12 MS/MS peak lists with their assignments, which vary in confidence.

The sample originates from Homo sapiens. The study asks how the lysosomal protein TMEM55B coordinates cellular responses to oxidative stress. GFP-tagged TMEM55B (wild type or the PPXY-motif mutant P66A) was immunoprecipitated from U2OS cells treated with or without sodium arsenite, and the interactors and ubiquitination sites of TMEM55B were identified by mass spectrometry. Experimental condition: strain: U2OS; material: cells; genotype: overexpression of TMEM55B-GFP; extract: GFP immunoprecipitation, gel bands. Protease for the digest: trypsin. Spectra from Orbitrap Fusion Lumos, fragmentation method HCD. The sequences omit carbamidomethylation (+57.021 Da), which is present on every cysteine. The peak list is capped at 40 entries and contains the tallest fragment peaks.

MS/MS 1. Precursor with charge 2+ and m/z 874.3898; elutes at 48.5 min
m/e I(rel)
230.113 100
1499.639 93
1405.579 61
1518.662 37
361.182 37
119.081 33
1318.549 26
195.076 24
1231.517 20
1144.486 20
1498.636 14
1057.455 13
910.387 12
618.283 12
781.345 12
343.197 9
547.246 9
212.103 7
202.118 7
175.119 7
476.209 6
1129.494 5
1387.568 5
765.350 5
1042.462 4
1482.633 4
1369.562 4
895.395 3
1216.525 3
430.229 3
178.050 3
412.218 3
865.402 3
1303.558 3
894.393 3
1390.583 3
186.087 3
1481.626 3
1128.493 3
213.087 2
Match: no reliable match

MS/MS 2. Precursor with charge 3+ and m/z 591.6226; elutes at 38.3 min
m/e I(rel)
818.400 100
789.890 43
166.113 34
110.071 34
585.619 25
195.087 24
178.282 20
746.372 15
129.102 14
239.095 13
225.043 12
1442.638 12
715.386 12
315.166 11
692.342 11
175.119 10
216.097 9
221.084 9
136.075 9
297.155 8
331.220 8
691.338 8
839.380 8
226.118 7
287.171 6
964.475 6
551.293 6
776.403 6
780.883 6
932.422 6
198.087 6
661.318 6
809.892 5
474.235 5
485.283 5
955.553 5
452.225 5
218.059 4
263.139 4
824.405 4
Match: unidentified

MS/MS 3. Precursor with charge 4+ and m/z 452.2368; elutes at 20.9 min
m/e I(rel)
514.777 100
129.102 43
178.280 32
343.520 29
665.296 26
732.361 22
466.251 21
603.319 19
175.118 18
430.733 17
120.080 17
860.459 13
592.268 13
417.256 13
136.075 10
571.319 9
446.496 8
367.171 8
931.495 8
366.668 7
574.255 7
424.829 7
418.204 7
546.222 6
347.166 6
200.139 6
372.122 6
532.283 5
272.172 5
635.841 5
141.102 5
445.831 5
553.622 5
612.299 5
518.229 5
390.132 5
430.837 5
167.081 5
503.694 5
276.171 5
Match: no confident match

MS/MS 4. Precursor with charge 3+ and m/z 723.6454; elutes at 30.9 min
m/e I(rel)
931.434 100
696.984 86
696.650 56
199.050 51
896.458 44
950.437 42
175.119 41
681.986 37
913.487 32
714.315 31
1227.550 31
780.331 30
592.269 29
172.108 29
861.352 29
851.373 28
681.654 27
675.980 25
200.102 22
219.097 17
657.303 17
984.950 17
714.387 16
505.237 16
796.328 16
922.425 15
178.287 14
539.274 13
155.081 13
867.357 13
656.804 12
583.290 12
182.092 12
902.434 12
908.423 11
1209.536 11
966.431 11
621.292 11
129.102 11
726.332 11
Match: no reliable match

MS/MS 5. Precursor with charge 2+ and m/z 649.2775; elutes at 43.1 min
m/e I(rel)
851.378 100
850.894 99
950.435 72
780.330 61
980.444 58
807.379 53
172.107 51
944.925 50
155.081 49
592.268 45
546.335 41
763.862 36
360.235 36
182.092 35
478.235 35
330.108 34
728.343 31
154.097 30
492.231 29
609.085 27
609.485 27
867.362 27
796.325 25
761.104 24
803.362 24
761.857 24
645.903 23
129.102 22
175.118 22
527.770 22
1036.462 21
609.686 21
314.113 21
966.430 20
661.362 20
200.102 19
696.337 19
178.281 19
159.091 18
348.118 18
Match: unidentified

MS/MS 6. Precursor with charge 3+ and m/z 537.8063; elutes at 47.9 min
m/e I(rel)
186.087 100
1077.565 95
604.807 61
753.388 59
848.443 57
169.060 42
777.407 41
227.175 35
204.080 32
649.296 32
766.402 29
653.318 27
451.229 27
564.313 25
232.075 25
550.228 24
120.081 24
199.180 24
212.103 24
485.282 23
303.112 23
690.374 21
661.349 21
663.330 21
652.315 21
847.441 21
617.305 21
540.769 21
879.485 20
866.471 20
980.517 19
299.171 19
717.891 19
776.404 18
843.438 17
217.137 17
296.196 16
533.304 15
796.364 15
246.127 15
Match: none found

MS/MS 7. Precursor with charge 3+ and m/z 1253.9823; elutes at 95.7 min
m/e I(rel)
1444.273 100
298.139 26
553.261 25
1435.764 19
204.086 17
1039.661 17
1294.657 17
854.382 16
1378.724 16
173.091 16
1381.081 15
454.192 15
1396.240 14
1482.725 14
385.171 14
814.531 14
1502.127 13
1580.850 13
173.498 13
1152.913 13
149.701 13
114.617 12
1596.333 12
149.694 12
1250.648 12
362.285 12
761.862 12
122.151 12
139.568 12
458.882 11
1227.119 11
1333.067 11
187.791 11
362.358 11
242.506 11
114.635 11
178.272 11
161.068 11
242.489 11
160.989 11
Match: not identified

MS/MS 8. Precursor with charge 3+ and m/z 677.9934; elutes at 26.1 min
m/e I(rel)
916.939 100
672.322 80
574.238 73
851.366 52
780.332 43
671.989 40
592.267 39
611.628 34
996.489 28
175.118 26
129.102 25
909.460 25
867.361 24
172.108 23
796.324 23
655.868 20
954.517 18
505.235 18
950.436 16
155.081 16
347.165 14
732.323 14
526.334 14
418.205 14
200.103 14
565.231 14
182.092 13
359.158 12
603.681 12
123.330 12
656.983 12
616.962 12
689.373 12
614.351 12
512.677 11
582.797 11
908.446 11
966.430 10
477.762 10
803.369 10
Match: none found

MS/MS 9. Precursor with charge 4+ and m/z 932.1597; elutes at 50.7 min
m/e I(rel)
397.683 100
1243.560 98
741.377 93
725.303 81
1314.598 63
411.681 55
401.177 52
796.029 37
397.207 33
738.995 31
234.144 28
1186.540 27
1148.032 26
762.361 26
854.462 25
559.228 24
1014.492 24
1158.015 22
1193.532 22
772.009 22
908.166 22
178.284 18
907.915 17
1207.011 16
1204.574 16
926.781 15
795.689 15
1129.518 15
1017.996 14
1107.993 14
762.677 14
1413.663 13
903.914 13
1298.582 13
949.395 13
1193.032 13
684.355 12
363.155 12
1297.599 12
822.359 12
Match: no peptide assigned

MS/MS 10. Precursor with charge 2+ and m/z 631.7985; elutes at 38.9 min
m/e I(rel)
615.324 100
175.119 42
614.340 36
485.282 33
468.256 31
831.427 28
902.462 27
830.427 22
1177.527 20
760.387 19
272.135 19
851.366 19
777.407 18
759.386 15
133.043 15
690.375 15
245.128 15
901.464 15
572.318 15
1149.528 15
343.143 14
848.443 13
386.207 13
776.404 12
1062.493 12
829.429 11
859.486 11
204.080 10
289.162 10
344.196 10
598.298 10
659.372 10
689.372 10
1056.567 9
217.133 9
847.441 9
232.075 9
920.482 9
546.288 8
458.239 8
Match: unassigned

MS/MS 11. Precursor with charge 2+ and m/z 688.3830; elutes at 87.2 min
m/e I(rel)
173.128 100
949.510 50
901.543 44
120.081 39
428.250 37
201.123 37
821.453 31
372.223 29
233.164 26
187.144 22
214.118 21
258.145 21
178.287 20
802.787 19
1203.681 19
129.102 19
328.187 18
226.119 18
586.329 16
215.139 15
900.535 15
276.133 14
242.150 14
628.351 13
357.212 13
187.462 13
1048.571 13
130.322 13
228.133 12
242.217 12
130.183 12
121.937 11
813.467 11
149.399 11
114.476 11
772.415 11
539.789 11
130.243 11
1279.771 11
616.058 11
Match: unassigned

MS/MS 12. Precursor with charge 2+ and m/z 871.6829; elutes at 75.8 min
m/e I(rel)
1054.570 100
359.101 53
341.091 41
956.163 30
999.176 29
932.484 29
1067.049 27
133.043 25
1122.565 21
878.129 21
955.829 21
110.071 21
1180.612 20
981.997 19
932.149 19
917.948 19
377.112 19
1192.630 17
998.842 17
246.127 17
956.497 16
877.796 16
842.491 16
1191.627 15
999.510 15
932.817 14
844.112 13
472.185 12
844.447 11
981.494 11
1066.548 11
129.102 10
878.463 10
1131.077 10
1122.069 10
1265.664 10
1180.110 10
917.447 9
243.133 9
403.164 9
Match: unassigned